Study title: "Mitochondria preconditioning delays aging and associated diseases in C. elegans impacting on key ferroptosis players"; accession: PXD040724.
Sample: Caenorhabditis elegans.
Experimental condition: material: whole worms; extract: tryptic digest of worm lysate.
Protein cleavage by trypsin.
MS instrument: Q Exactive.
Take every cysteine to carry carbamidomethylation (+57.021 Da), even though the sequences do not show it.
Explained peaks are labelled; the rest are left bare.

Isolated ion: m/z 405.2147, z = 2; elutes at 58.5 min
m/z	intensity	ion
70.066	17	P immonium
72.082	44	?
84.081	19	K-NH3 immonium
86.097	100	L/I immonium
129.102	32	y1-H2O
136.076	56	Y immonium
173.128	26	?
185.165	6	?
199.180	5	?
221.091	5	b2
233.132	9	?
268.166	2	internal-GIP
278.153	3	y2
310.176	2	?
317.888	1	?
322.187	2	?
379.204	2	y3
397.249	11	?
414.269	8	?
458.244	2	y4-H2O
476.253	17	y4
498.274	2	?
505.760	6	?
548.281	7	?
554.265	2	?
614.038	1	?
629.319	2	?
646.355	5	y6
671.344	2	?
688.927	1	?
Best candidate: YGIPTMK (confident)
Modified residues: none
Monoisotopic mass: 808.4153 Da
Mass error: -0.6 ppm
Share of listed intensity explained: 65%
Taxon: Caenorhabditis elegans
Order not fixed by the main ion series: M6-K7